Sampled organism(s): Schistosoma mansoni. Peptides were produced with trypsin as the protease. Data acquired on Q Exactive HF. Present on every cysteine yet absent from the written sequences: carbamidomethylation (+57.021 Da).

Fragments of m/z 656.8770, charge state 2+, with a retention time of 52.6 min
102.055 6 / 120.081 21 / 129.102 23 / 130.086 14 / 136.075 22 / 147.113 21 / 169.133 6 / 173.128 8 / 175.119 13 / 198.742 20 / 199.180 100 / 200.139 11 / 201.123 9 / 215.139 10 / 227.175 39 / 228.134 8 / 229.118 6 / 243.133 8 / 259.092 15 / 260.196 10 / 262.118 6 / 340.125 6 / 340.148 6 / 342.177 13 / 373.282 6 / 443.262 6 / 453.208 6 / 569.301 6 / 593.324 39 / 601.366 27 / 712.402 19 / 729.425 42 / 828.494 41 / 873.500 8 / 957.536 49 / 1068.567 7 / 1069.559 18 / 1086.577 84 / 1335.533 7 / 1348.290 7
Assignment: LLEEVQNNLIK
Confidence: 99%
Precursor error: -0.3 ppm
Matched intensity: 76%
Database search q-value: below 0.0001
Source protein: Putative dynactin subunit (A0A3Q0KGS9)
Precursor neutral mass: 1311.739 Da
Fragment assignments: 147.113 is y1 | 260.196 is y2 | 373.282 is y3 | 601.366 is y5 | 729.425 is y6 | 828.494 is y7 | 957.536 is y8 | 1086.577 is y9 | 227.175 is b2 | 129.102 is y1-H2O | 130.086 is y1-NH3 | 712.402 is y6-NH3 | 1068.567 is y9-H2O | 1069.559 is y9-NH3 | 199.180 is a2 | 200.139 is int(VQ-CO) | 201.123 is int(EV-CO) | 215.139 is int(LE-CO) | 228.134 is int(VQ) | 229.118 is int(EV) | 243.133 is int(LE) | 259.092 is int(EE) | 342.177 is int(VQN) | 102.055 is immonium E